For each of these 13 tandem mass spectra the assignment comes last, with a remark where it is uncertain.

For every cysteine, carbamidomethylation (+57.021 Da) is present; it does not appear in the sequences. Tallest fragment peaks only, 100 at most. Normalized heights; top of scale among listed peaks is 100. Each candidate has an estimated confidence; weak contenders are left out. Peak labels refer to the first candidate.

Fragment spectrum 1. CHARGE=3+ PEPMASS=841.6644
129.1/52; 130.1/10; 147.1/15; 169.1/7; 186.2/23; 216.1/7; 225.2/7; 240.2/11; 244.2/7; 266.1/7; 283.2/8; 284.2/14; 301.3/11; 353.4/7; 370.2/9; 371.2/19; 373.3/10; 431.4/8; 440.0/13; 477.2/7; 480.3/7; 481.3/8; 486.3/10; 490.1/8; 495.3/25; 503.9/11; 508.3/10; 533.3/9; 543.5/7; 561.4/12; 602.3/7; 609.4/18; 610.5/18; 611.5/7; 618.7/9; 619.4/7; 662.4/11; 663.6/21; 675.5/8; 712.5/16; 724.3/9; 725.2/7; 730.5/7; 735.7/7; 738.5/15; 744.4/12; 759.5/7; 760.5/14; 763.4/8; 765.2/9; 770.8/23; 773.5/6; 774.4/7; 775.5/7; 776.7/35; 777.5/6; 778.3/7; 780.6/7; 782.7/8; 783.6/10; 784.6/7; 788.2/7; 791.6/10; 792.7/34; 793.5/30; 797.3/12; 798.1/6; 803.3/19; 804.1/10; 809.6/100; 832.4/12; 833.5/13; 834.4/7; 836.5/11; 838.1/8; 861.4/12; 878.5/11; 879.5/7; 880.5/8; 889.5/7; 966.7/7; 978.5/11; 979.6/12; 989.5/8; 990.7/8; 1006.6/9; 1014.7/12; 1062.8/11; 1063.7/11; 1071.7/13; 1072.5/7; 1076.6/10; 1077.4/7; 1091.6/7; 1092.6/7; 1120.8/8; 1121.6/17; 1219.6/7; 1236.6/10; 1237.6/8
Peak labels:
129.1  y1-H2O
147.1  y1
169.1  b2-NH3
186.2  b2
266.1  y2-H2O
283.2  b3-H2O
284.2  y2
301.3  b3
353.4  y3-H2O
370.2  b4-H3PO4
371.2  y3
431.4  b7++
503.9  y9-H3PO4++
508.3  y4
533.3  b5-H3PO4
561.4  y10-H3PO4++
609.4  y5
610.5  y10++
662.4  b6-H3PO4
675.5  y12-H3PO4++
724.3  y12++
738.5  y6
760.5  b6
763.4  b7-H3PO4
861.4  b7
878.5  y8-H3PO4
879.5  y8-H3PO4 isotope
978.5  b9-H3PO4
979.6  y17-H3PO4++
1006.6  y9-H3PO4
1071.7  b19-H3PO4++
1076.6  b9
1077.4  b9 isotope
1091.6  b10-H3PO4
1121.6  y10-H3PO4
1219.6  y10
1236.6  y11-H3PO4
1237.6  y11-H3PO4 isotope
Possible sequences: {"GKDS(ph)YETSQLDDQS(ph)AETHSHK": 0.95}
PTMs: phosphorylation on S4 and phosphorylation on S14

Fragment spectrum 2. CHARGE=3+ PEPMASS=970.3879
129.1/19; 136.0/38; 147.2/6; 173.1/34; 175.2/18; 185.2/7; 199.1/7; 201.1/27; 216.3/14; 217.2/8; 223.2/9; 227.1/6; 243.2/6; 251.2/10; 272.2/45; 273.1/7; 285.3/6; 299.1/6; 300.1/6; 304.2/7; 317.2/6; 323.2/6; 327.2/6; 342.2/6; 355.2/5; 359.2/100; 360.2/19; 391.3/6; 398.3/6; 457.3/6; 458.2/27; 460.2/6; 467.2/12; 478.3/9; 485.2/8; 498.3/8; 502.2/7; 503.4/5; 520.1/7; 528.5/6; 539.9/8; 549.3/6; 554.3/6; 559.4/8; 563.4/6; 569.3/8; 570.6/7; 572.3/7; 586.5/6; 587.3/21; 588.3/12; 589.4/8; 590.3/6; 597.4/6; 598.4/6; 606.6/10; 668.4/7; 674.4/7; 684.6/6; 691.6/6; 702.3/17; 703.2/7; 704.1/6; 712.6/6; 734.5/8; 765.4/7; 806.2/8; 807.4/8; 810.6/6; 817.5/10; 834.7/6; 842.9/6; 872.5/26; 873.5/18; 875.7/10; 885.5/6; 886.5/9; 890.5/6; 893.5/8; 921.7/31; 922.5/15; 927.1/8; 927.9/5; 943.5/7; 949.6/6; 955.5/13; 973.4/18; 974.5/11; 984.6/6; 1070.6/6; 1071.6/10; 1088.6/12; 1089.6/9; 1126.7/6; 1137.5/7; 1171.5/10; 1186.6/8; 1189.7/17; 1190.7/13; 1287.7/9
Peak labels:
136.0  Y immonium
173.1  a2
175.2  y1
201.1  b2
272.2  y2
342.2  y3-NH3
359.2  y3
360.2  y3 isotope
398.3  b4-H2O
458.2  y4
485.2  b5-H2O
569.3  y5-H2O
587.3  y5
702.3  y6
703.2  y6 isotope
817.5  y7
886.5  y8-H3PO4
893.5  b9
973.4  y9-H3PO4
974.5  y9-H3PO4 isotope
Possible sequences: {"SISQSSTDSYSSAASYTDSS(ph)DDEVSPR": 0.80, "SISQSSTDSYSSAASYTDS(ph)SDDEVSPR": 0.15}
The doubt is over which residue is modified.

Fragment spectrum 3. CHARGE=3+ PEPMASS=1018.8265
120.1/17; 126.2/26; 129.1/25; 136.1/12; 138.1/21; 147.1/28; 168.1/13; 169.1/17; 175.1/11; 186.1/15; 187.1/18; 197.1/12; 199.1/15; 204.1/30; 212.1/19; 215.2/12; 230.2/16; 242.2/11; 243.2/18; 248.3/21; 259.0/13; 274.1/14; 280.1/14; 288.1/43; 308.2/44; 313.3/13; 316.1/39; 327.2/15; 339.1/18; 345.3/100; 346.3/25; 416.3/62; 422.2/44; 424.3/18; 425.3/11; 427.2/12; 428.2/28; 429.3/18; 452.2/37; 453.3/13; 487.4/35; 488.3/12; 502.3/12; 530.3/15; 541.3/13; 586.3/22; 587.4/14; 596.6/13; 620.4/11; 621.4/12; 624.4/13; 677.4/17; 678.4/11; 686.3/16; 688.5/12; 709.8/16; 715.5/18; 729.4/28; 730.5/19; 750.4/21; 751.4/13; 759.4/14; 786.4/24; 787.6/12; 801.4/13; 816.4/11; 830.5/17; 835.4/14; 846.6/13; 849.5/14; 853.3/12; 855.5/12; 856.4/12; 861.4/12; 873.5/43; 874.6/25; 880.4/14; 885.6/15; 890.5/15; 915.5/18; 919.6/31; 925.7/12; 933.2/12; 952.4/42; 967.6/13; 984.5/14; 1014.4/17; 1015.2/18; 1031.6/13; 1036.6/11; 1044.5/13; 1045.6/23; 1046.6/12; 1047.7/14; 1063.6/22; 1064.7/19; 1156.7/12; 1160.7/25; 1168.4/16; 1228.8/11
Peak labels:
129.1  y1-H2O
147.1  y1
242.2  b3
248.3  y2
327.2  y3-H2O
339.1  b4
345.3  y3
416.3  y4
424.3  a5
452.2  b5
453.3  b5 isotope
487.4  y5
488.3  y5 isotope
586.3  y6
620.4  b7
677.4  b8
715.5  y7
786.4  y8
787.6  y8 isotope
855.5  b10-H2O
873.5  b10
874.6  b10 isotope
915.5  y9
1044.5  y10
Possible sequences: {"GSPPLPAGPVPSQDITLS(ph)SEEEAEVAAPTK": 0.40, "GSPPLPAGPVPSQDITLSS(ph)EEEAEVAAPTK": 0.35, "GSPPLPAGPVPSQDIT(ph)LSSEEEAEVAAPTK": 0.15, "GSPPLPAGPVPS(ph)QDITLSSEEEAEVAAPTK": 0.10}
The doubt is over which residue is modified.

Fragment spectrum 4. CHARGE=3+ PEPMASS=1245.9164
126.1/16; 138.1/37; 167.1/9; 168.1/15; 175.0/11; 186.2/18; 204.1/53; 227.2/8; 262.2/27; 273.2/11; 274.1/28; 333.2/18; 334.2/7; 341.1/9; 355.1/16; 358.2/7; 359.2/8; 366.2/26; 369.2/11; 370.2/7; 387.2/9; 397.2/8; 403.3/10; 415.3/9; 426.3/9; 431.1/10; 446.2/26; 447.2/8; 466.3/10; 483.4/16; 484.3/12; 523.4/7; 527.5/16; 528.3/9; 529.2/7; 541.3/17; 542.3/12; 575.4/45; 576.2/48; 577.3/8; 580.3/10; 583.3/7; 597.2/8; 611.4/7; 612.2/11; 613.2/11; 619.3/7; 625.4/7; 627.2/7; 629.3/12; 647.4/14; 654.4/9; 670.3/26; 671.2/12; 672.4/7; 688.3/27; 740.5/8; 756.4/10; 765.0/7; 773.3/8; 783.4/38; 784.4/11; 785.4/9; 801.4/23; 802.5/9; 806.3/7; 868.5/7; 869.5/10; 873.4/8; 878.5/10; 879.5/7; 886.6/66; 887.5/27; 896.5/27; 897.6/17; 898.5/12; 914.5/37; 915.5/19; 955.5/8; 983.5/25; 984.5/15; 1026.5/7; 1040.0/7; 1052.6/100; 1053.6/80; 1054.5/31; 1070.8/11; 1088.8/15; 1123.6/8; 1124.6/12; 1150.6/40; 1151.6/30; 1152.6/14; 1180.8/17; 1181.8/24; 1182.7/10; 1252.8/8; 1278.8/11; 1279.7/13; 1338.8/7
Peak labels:
167.1  y3++
175.0  y1
262.2  y2
274.1  b3
333.2  y3
359.2  a4
387.2  b4
446.2  y4
447.2  y4 isotope
541.3  b6-H2O
575.4  y5
611.4  y11++
670.3  b7-H2O
671.2  b7-H2O isotope
688.3  b7
801.4  b8
802.5  b8 isotope
868.5  y8-H2O
869.5  y8-NH3
886.6  y8
887.5  y8 isotope
896.5  b9-H2O
897.6  b9-H2O isotope
914.5  b9
915.5  b9 isotope
955.5  y9-H3PO4
983.5  a10
1052.6  y10-H3PO4
1053.6  y9
1054.5  y9 isotope
1088.8  y21++
1123.6  y11-H3PO4
1124.6  b11
1150.6  y10
1151.6  y10 isotope
1181.8  b12
1182.7  b12 isotope
1338.8  y14-H3PO4
Possible sequences: {"EGSLGDELLPLGYSEPEQQEGASAGAPS(ph)PTLELASR": 0.98}
PTMs: phosphorylation on S28

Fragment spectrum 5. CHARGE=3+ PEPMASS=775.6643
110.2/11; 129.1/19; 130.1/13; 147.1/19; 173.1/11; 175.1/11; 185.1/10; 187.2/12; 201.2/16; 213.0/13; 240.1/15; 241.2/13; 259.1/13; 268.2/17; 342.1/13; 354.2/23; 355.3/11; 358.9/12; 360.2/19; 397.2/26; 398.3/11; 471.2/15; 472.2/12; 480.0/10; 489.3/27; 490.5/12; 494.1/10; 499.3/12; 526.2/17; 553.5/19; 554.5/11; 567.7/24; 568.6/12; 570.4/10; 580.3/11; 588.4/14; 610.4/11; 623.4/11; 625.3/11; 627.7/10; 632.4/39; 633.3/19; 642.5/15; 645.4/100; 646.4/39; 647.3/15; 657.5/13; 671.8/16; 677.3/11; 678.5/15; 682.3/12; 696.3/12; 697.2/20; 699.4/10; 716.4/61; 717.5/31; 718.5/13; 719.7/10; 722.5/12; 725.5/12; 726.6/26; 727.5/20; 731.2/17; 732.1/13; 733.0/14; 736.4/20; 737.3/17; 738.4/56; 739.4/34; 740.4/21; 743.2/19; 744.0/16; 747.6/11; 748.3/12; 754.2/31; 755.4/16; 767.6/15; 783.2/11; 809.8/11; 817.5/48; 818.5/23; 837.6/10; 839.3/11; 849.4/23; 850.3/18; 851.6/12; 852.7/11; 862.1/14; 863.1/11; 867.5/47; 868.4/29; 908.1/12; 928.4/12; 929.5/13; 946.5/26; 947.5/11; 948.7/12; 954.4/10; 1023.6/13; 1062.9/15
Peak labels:
110.2  H immonium
129.1  y1-H2O
147.1  y1
354.2  b3
360.2  y3
489.3  y4
570.4  y5-H2O
580.3  b5
588.4  y5
645.4  y6
646.4  y6 isotope
699.4  y7-NH3
716.4  y7
717.5  y7 isotope
736.4  b7-H2O
743.2  prec-H3PO4+++
817.5  y8
818.5  y8 isotope
867.5  b8
868.4  b8 isotope
946.5  y9
947.5  y9 isotope
954.4  b9
Possible sequences: {"SEHPESSLSS(ph)EEETAGVENVK": 0.80, "SEHPESSLS(ph)SEEETAGVENVK": 0.15}
The doubt is over which residue is modified.

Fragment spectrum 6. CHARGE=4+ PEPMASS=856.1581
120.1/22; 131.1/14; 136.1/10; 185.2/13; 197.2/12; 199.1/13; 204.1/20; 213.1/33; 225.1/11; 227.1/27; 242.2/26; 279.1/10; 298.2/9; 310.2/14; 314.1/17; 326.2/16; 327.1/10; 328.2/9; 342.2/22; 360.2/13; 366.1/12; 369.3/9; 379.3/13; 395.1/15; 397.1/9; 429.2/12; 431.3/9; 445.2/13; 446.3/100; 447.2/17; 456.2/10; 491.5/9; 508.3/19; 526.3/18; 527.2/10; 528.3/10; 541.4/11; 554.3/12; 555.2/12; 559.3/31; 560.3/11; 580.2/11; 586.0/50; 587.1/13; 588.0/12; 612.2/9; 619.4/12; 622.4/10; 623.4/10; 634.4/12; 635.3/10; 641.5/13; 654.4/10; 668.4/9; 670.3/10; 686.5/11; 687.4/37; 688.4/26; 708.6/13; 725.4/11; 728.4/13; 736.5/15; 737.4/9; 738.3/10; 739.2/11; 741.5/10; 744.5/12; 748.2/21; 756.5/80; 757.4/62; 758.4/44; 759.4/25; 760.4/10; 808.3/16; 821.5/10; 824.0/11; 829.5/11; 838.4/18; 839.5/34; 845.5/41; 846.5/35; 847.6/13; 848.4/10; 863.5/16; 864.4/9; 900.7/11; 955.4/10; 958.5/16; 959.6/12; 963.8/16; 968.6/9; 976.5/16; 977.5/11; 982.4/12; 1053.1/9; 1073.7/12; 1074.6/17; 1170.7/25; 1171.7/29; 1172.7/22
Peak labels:
120.1  F immonium
136.1  Y immonium
225.1  b2-NH3
242.2  b2
429.2  y4-NH3
446.3  y4
447.2  y4 isotope
559.3  y5
560.3  y5 isotope
586.0  y11++
619.4  b5
670.3  y6-NH3
687.4  y6
756.5  y14++
758.4  y7
759.4  y7 isotope
845.5  y8
958.5  y9
959.6  y9 isotope
976.5  b8
977.5  b8 isotope
1053.1  b18++
1170.7  y11
Possible sequences: {"LQYDVEDIITPEPETS(ph)PPFPDLSAQLPSSR": 0.55, "LQYDVEDIIT(ph)PEPETSPPFPDLSAQLPSSR": 0.40, "LQYDVEDIITPEPET(ph)SPPFPDLSAQLPSSR": 0.05}
The doubt is over which residue is modified.

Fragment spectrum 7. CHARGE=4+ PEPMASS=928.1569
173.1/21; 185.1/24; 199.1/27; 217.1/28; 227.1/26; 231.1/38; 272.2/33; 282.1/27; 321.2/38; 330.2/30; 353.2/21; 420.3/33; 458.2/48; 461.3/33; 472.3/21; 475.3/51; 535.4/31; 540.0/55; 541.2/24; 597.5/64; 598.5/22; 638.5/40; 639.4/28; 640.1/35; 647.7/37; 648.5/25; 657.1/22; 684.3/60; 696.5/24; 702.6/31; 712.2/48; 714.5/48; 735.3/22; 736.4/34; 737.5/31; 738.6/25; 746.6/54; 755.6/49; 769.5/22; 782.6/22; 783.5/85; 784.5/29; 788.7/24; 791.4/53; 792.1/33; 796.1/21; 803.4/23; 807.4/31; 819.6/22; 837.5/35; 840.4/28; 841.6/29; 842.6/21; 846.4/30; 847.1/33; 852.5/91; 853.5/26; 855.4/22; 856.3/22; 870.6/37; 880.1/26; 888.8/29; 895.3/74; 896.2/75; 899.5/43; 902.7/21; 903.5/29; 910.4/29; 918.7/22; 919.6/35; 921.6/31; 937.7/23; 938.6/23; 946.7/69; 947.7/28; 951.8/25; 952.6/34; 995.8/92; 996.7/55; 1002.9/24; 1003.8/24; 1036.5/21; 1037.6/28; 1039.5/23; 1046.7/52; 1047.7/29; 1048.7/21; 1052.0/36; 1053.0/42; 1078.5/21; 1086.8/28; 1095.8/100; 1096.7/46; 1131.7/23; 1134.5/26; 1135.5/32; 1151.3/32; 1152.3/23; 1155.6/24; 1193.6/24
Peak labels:
217.1  y2-NH3
272.2  b2
321.2  y3
420.3  y4
458.2  b3
535.4  y5
540.0  b9-H3PO4++
597.5  b10-H3PO4++ or y16+++
684.3  b5
735.3  y7
755.6  b13-H3PO4++
783.5  b6
784.5  b6 isotope
807.4  y22+++
846.4  y16-H3PO4++
855.4  b15-H3PO4++
895.3  y16++
951.8  y17++ or b16-H2O++
995.8  y18++
1052.0  y19++
1078.5  b9-H3PO4
1095.8  y20++
1193.6  b10-H3PO4
Possible sequences: {"DRWPEVS(ph)PEDTQSLSLSEES(ph)PSKETSLDVSSK": 0.50, "DRWPEVSPEDT(ph)QSLSLSEES(ph)PSKETSLDVSSK": 0.25, "DRWPEVSPEDTQS(ph)LSLSEES(ph)PSKETSLDVSSK": 0.10}
The doubt is over which residue is modified.

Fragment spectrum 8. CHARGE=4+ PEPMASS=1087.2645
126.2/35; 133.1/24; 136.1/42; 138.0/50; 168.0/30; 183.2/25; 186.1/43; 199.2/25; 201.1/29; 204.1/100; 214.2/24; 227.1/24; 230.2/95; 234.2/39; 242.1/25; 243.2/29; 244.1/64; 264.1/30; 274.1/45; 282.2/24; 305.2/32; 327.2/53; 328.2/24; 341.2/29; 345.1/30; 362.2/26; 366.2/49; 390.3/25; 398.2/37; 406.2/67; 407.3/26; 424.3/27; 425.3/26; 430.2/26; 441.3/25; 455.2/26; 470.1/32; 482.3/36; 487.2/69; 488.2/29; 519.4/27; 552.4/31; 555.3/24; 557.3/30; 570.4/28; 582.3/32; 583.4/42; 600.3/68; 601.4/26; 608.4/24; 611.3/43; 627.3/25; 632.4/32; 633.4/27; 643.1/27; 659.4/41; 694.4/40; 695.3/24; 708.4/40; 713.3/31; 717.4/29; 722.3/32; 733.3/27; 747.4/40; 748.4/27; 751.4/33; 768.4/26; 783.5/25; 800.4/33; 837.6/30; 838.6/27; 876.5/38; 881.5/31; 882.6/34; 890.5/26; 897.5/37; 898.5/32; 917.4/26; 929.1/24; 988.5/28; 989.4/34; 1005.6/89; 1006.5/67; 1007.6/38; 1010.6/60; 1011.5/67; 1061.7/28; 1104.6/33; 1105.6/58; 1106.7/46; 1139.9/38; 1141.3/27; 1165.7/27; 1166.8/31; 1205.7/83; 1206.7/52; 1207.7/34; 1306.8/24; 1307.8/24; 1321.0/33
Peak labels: none
Possible sequences: unidentified

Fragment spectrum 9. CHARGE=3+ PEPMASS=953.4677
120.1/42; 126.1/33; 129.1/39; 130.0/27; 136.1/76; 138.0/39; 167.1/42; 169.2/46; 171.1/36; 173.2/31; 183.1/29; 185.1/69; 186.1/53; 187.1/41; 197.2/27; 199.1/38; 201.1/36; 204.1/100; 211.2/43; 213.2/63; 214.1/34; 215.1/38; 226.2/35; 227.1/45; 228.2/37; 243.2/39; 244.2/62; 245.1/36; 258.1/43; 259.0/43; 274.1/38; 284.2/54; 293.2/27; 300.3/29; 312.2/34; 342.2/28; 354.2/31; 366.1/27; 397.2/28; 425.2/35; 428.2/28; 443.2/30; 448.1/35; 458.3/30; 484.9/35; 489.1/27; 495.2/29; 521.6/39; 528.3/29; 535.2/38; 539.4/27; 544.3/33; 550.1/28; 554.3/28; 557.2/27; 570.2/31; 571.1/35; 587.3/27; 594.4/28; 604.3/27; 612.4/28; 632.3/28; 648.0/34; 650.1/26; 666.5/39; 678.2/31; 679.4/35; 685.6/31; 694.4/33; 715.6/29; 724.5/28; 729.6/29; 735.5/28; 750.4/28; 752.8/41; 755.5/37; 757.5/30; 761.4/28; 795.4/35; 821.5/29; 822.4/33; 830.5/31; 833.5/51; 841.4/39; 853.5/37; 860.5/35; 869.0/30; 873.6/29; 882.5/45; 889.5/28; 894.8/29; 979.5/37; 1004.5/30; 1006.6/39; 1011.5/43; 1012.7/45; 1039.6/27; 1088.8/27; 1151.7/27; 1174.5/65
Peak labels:
120.1  F immonium
129.1  y1-H2O
136.1  Y immonium
185.1  a2
213.2  b2
300.3  b3
397.2  b4
448.1  y4
535.2  y5
666.5  b6
735.5  b7-H3PO4
795.4  y7
833.5  b7
882.5  y8
1004.5  y19-H2O++
1011.5  y9
1174.5  y10
Possible sequences: {"VLSPLRS(ph)PPLIGSESAYESFLSADDK": 0.90, "VLS(ph)PLRSPPLIGSESAYESFLSADDK": 0.05}
The doubt is over which residue is modified.
PTMs: phosphorylation on S7

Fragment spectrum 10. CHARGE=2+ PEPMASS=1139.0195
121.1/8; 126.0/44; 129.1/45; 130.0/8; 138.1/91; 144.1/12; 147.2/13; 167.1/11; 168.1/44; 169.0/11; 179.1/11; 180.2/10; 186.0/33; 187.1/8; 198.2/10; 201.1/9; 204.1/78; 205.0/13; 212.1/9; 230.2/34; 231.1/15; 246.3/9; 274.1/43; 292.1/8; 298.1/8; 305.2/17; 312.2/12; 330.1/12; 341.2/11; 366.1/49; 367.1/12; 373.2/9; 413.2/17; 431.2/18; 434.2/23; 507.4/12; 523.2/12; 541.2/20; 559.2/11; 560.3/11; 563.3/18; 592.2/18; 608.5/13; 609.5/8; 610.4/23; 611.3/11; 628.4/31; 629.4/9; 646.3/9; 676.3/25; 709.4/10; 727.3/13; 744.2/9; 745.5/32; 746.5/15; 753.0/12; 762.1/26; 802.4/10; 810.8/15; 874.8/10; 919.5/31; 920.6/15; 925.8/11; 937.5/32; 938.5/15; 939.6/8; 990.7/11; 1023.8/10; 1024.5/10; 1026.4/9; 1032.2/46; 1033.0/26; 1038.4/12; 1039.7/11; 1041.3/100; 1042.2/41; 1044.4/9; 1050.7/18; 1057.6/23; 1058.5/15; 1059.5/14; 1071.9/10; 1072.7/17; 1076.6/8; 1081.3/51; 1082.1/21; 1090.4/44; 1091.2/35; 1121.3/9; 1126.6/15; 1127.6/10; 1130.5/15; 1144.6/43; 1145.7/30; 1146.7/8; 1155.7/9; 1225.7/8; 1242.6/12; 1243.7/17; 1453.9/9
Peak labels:
129.1  y1-H2O
147.2  y1
201.1  b2
305.2  y3
312.2  b3-H2O
330.1  b3
413.2  b4-H2O
431.2  b4
434.2  y4
541.2  b5-H2O
559.2  b5
563.3  y5
628.4  b6-H3PO4
629.4  b6-H3PO4 isotope
676.3  y6
745.5  y7-H3PO4
746.5  y7-H3PO4 isotope
919.5  b8-NH3
920.6  b8-NH3 isotope
937.5  b9-H3PO4
938.5  b9-H3PO4 isotope
1024.5  b10-H3PO4
1057.6  y10-H3PO4
1090.4  prec-H3PO4++
1144.6  y11-H3PO4
1145.7  y11-H3PO4 isotope
1155.7  y10
1242.6  y11
1243.7  y12-H3PO4
1453.9  y14-H3PO4
Possible sequences: {"EAETKS(ph)PLVSPSKS(ph)LEEGTK": 0.85, "EAETKS(ph)PLVSPS(ph)KSLEEGTK": 0.15}
The doubt is over which residue is modified.
PTMs: phosphorylation on S6 and phosphorylation on S14

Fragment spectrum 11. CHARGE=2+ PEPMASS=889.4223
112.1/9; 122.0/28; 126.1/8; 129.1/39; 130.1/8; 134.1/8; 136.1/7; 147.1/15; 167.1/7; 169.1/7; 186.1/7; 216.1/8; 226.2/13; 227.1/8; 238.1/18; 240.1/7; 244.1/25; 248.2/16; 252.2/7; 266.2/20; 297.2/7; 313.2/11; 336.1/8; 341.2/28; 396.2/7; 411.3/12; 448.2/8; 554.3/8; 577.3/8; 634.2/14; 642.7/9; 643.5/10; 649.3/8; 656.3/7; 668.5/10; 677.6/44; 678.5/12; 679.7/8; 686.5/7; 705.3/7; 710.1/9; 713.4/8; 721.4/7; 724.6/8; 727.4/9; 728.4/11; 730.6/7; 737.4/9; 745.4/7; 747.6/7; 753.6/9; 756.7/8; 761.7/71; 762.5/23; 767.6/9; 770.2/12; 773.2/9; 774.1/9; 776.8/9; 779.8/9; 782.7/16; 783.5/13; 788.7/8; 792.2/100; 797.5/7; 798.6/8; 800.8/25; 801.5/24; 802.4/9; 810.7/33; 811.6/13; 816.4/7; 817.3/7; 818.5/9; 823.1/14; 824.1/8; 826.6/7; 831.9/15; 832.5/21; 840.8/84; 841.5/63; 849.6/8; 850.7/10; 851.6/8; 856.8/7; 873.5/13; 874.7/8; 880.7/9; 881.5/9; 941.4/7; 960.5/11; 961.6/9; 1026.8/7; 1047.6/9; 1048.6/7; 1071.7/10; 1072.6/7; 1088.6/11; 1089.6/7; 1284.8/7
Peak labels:
129.1  y1-H2O
147.1  y1
238.1  b3-H3PO4
248.2  y2
336.1  b3
396.2  b5-H3PO4
448.2  y4
577.3  y5
677.6  y13-H2O++
686.5  y13++
705.3  y6
761.7  y15-H2O++
767.6  b16-H3PO4++
801.5  b8-NH3
802.4  b8-NH3 isotope
818.5  b8
840.8  prec-H3PO4++
873.5  y8
874.7  y8 isotope
880.7  prec-H2O++
960.5  y9
1088.6  y10
1089.6  y10 isotope
1284.8  y12
Possible sequences: {"S(ph)APASPVQSPAKEAETK": 0.80, "SAPAS(ph)PVQSPAKEAETK": 0.20}
The doubt is over which residue is modified.

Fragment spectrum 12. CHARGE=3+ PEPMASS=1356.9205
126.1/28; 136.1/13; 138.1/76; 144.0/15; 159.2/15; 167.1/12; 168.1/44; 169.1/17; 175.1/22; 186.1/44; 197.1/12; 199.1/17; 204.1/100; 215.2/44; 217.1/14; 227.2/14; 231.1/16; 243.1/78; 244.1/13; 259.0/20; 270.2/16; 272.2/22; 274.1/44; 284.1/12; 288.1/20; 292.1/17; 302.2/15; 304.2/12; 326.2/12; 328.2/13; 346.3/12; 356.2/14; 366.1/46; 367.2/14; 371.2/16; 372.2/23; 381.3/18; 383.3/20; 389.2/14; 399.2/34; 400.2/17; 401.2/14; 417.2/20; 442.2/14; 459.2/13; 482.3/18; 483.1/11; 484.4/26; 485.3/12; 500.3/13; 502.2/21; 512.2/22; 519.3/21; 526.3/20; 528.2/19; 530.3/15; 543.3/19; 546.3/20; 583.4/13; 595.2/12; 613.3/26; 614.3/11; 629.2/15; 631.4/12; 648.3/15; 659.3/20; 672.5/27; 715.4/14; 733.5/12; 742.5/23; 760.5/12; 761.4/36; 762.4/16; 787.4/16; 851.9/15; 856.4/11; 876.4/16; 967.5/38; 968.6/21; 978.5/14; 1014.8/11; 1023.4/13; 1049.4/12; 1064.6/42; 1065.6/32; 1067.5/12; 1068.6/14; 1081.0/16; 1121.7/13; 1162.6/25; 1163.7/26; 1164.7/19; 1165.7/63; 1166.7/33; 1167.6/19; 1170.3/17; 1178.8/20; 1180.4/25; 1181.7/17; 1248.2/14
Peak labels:
159.2  W immonium
175.1  y1
215.2  a2
243.1  b2
304.2  y2
372.2  b3
459.2  b4
502.2  y4-NH3 or a5
512.2  b5-H2O
519.3  y4
530.3  b5
648.3  y5
659.3  b6
761.4  y6
762.4  y6 isotope
876.4  y7
967.5  y25+++
1064.6  y9
1065.6  y9 isotope
1081.0  y18++
1163.7  y10
1164.7  y10 isotope
1178.8  y20++
Possible sequences: {"IEESAETPALEDSSSS(ph)PVDSQQHSWQVSTDIENTER": 0.45, "IEESAETPALEDS(ph)SSSPVDSQQHSWQVSTDIENTER": 0.10, "IEESAETPALEDSS(ph)SSPVDSQQHSWQVSTDIENTER": 0.10, "IEESAETPALEDSSS(ph)SPVDSQQHSWQVSTDIENTER": 0.10}
The doubt is over which residue is modified.

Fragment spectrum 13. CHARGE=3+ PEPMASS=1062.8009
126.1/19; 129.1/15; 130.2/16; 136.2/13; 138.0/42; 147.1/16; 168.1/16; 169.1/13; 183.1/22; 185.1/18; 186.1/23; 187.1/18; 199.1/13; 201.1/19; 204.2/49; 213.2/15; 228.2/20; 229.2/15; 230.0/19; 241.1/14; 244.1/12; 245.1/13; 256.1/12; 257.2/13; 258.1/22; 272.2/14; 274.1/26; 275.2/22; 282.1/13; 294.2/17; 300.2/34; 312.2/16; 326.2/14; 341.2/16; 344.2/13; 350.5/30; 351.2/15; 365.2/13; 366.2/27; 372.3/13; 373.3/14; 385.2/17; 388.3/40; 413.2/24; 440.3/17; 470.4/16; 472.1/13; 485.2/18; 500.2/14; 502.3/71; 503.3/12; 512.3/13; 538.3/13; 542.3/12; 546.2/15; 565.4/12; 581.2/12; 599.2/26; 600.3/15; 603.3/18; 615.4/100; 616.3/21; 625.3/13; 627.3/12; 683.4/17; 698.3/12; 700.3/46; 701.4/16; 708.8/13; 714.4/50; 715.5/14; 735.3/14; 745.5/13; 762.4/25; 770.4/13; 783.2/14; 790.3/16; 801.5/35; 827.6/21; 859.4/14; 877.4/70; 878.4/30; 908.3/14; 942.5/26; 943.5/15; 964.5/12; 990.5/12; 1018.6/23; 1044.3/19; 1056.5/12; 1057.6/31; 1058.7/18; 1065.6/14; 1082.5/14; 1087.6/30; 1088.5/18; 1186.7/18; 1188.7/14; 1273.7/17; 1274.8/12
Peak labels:
136.2  Y immonium
138.0  y2++
147.1  y1
185.1  b2
257.2  y2-H2O
258.1  y2-NH3
275.2  y2
282.1  b3-H2O
300.2  b3
385.2  a4
388.3  y3
413.2  b4
485.2  y4-NH3
502.3  y4
503.3  y4 isotope
581.2  b6-H2O
599.2  b6
615.4  y5
616.3  y5 isotope
714.4  y6
715.5  y6 isotope
762.4  b7
827.6  y7
877.4  b8
878.4  b8 isotope
942.5  y8
943.5  y8 isotope
1057.6  y9
1058.7  y9 isotope
1065.6  b19++
1087.6  b10
1088.5  b10 isotope
1186.7  y10
1273.7  y11
1274.8  y11 isotope
Possible sequences: {"SPDLGEYDPLT(ph)QADSDESEDDLVLNLQK": 0.50, "SPDLGEYDPLTQADS(ph)DESEDDLVLNLQK": 0.45}
The doubt is over which residue is modified.

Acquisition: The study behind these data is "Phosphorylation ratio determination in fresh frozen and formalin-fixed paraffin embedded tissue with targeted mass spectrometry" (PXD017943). The analysed material came from Homo sapiens. Instrument | Orbitrap Fusion Lumos. Low-resolution MS/MS; allow 0.5 m/z on fragment masses.